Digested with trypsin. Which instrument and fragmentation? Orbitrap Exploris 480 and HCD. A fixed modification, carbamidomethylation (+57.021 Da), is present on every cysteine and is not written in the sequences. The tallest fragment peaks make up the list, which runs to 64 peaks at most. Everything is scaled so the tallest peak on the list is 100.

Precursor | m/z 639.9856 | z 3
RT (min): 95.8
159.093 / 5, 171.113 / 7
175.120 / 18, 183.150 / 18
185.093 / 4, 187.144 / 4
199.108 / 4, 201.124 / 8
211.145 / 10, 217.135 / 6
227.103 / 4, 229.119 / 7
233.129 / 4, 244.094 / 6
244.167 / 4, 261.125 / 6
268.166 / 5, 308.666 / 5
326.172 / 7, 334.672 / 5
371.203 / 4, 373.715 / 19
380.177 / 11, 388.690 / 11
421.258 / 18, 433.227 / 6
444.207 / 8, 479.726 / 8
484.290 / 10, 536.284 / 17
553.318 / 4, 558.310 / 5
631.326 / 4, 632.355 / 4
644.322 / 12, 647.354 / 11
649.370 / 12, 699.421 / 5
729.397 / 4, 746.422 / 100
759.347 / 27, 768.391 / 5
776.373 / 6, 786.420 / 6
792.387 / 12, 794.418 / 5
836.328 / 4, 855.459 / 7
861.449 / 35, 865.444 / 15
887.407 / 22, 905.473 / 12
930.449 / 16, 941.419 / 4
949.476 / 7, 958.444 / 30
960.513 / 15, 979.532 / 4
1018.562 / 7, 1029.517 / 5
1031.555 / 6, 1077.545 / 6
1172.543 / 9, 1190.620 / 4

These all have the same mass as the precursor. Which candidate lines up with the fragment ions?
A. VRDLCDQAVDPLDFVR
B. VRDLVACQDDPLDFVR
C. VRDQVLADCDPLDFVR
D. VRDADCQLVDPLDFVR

Answer: A, VRDLCDQAVDPLDFVR. b and y ion matches: 19 for A, 10 for B, 9 for C and 12 for D.

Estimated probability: 90%
Peak labels: 175.120 (y1) | 421.258 (y3) | 536.284 (y4) | 649.370 (y5) | 746.422 (y6) | 373.715 (y6 2+) | 861.449 (y7) | 960.513 (y8) | 1031.555 (y9) | 371.203 (b3) | 484.290 (b4) | 644.322 (b5) | 759.347 (b6) | 380.177 (b6 2+) | 887.407 (b7) | 444.207 (b7 2+) | 958.444 (b8) | 479.726 (b8 2+) | 1172.543 (b10) | 729.397 (y6-NH3) | 941.419 (b8-NH3) | 930.449 (a8) | 171.113 (int AV) | 183.150 (int PL-CO) | 211.145 (int PL) | 244.094 (int DQ) | 326.172 (int DPL)
Likely interfering peptide: LDAKPTASAVEATLIQYYAYNKK (4+, m/z 640.34): 229.119 (b2) | 786.420 (y6) | 855.459 (b9) | 949.476 (y7) | 1077.545 (y8) | 1190.620 (y9)